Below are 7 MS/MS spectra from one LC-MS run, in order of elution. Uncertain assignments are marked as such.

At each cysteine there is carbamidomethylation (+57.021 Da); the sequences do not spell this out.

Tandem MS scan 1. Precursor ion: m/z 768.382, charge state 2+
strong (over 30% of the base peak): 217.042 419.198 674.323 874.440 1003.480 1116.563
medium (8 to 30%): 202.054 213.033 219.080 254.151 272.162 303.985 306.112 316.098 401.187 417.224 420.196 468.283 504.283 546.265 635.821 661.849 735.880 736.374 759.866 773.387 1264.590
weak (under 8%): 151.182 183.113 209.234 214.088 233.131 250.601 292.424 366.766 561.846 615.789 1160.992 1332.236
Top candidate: LSAM[+15.9949]IETVQENQR as its M+1 isotope
Estimated probability: 99%
Other candidates: none
Intensity explained: 61% | Observed mass: 1534.749 Da (M+1 peak)
Fragment annotation: b2-H2O (183.113), int(AM[+15.9949]) (219.080), b3-H2O (254.151), b3 (272.162), int(SAM[+15.9949]) (306.112), b4-H2O (401.187), y3 (417.224), b4 (419.198), b5-CH4SO (468.283), y4 (546.265), y5 (674.323), parent-CH4SO^2 (735.880), y6 (773.387), y7 (874.440), y8 (1003.480), y9 (1116.563)

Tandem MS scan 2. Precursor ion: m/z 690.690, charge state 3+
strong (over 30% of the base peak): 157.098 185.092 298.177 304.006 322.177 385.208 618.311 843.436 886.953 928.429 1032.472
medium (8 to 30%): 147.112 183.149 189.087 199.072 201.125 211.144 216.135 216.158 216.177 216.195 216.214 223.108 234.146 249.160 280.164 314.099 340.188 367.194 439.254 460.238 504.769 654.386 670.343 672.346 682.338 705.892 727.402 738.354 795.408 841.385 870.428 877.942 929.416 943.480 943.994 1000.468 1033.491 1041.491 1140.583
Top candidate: SPISPILDSKPTTN[+0.9840]GTPESK
Estimated probability: 85%
Other candidates: none
Intensity explained: 51% | Observed mass: 2069.048 Da
Fragment annotation: y1 (147.112), a2 (157.098), int(PI-CO) (183.149), b2 (185.092), int(IS) (201.125), int(PI) (211.144), y2-H2O (216.135), y2 (234.146), b3-H2O (280.164), b3 (298.177), b4-H2O (367.194), b4 (385.208), int(PILD) (439.254), y4 (460.238), y6 (618.311), int(PILDSK) (654.386), y14^2 (738.354), y16^2 (843.436), y17-H2O^2 (877.942), y17^2 (886.953), y18^2 (943.480), y10 (1032.472)

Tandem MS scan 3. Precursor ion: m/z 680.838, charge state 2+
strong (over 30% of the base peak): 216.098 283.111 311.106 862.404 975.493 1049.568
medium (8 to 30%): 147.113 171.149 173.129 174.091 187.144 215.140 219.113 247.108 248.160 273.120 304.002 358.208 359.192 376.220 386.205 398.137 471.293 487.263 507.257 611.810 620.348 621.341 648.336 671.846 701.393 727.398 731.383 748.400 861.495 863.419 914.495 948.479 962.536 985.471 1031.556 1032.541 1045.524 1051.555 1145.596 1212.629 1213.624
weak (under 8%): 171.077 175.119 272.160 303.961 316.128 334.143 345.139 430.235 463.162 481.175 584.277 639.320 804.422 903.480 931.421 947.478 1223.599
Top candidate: M[+15.9949]YSTLQLMQTK as its M+1 isotope
Estimated probability: 99%
Other candidates: none
Intensity explained: 51% | Observed mass: 1359.661 Da (M+1 peak)
Fragment annotation: y1 (147.113), int(TL-CO) (187.144), int(TL) (215.140), b2-CH4SO (247.108), y2 (248.160), a2 (283.111), b2 (311.106), b3-CH4SO (334.143), y3-H2O (358.208), y3-NH3 (359.192), y3 (376.220), b3 (398.137), b4-H2O (481.175), y4 (507.257), y5 (620.348), parent-CH4SO^2 (648.336), y6-NH3 (731.383), y6 (748.400), y7 (861.495), y8 (962.536), y9-H2O (1031.556), y9-NH3 (1032.541), y9 (1049.568), y10 (1212.629), y10 iso1 (1213.624)

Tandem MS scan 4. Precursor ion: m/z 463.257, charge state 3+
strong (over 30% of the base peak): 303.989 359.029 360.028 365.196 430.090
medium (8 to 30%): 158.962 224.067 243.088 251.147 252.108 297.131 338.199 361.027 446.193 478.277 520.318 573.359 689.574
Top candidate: NHLIQFNPLYK as its M+1 isotope
Estimated probability: 80%
Other candidates: none
Observed mass: 1386.749 Da (M+1 peak)
Fragment annotation: b2 (252.108), b3 (365.196), b4 (478.277), y4 (520.318)

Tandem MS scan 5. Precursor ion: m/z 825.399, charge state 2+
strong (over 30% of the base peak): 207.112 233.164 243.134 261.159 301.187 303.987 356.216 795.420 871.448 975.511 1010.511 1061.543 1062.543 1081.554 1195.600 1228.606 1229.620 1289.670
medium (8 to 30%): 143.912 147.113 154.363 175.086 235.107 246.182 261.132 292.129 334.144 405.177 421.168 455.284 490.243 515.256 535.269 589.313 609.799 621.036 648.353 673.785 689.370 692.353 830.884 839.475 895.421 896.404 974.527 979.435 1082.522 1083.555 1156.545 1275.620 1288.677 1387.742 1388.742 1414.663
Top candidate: AYGEFASQFISDSVK as its M+1 isotope
Estimated probability: 99%
Other candidates: none
Intensity explained: 28% | Observed mass: 1648.783 Da (M+1 peak)
Fragment annotation: y1 (147.113), a2 (207.112), b2 (235.107), y2 (246.182), b3 (292.129), int(GEFA) (405.177), b4 (421.168), y5 (535.269), y6 (648.353), y7 (795.420), y9 (1010.511), y10 (1081.554), y11 (1228.606), y11 iso1 (1229.620), y13 (1414.663)

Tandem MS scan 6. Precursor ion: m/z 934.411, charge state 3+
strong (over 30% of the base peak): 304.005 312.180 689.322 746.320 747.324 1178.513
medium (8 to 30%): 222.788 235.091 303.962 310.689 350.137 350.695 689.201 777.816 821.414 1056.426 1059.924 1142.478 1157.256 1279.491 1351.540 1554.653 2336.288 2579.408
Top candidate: LGFQAATDEEALGFAACDDLDYDHR as its M+1 isotope
Estimated probability: 60%
Other candidates: none
Observed mass: 2800.211 Da (M+1 peak)
Fragment annotation: y2 (312.180), y13^2 (777.816), y18^2 (1056.426), y20^2 (1142.478), y10 (1279.491), y13 (1554.653)

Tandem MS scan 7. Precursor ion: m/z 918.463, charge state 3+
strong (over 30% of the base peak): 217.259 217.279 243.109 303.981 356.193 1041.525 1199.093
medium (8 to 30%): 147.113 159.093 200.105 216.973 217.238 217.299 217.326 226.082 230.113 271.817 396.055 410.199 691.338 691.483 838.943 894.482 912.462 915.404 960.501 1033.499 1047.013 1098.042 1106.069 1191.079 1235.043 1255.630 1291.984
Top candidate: NQLWEYNQSGPAIHQELQELGGLK as its M+1 isotope
Estimated probability: 90%
Other candidates: none
Intensity explained: 45% | Observed mass: 2752.367 Da (M+1 peak)
Fragment annotation: y1 (147.113), imm(W) (159.093), b2-NH3 (226.082), b2 (243.109), b3 (356.193), y16^2 (838.943), y17-NH3^2 (894.482), parent-NH3^3 (912.462), y19^2 (1041.525), y20^2 (1106.069), y21^2 (1199.093), y22^2 (1255.630)

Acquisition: This one is from Danio rerio. Study of the role of Bbs1/BBSome in zebrafish photoreceptor outer segment protein composition. Outer segments were mechanically isolated and sucrose-gradient enriched from adult (5 month) zygotic bbs1 mutants and wild-type sibling controls (4 pooled samples each) and analysed by label-free quantitative proteomics. Outer segments isolated from dissected retinae, sucrose gradient enrichment, iST kit digestion (trypsin), iRT spike-in; nanoLC C18 (M-Class) on Q Exactive HF-X, DDA top20 HCD, label-free quantification. The proteins underwent trypsin digestion. Fragmentation technique: HCD.